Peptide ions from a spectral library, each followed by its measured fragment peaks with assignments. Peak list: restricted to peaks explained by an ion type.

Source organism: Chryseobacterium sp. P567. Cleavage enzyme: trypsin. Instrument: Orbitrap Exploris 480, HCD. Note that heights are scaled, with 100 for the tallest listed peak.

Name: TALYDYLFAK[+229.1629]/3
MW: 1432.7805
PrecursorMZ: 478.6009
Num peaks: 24
120.081 100 imm F
136.076 38 imm Y
145.097 17 a2
157.133 3 int. AL-CO
173.092 14 b2
185.128 3 int. AL
191.118 6 int. FA-CO
219.113 3 int. FA
230.170 11 tag ion
249.159 6 int. LY-CO
251.102 5 int. YD-CO
268.165 3 b3-H2O
277.155 6 int. LY
279.097 11 int. YD
286.176 9 b3
376.276 50 y1
392.182 13 int. LYD
442.161 3 int. YDY
447.313 75 y2
463.219 3 int. ALYD
546.255 5 b5-H2O
564.266 7 b5
594.381 51 y3
707.465 5 y4
Certainty: 99%

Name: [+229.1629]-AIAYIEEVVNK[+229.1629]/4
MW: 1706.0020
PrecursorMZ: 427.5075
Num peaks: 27
136.076 78 imm Y
215.139 8 int. IE-CO
230.170 37 tag ion
231.097 9 int. EE-CO
241.082 12 int. EE-H2O
243.134 14 int. IE
249.160 8 int. YI-CO
259.093 27 int. EE
273.213 4 a1
277.154 5 int. YI
301.207 26 b1
358.160 5 int. EEV
372.177 11 int. IEE
376.276 50 y1
386.297 9 a2
414.291 44 b2
473.291 19 y2-NH3
485.329 61 b3
490.318 100 y2
589.386 24 y3
620.398 8 a4
648.391 85 b4
688.455 8 y4
761.477 32 b5
890.517 24 b6
991.561 4 a7
1019.558 14 b7
Certainty: 99%

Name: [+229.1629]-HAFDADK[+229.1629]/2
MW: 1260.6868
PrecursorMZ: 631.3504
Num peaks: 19
110.071 3 imm H
230.170 100 tag ion
339.234 18 a1
367.229 41 b1
376.275 63 y1
410.270 4 a2
438.266 25 b2
491.302 10 y2
545.312 5 y3-NH3
557.338 3 a3
562.339 41 y3
585.334 12 b3
622.345 8 parent-H2O++
677.366 15 y4
700.361 42 b4
771.394 6 b5
824.433 28 y5
886.424 27 b6
895.470 48 y6
Certainty: 99%

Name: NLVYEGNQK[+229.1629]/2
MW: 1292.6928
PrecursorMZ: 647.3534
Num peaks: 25
136.076 27 imm Y
200.139 100 a2
228.134 76 b2
230.170 26 tag ion
235.144 15 int. VY-CO
263.139 7 int. VY
265.118 8 int. YE-CO
293.113 9 int. YE
299.208 3 a3
309.192 7 b3-H2O
310.176 8 b3-NH3
327.203 53 b3
376.276 41 y1
487.308 6 y2-NH3
504.334 23 y2
618.377 15 y3
658.371 7 y4-NH3
675.398 70 y4
786.428 9 y5-H2O
787.416 5 y5-NH3
804.440 50 y5
950.476 9 y6-NH3
967.503 86 y6
1049.541 3 y7-NH3
1066.571 18 y7
Certainty: 99%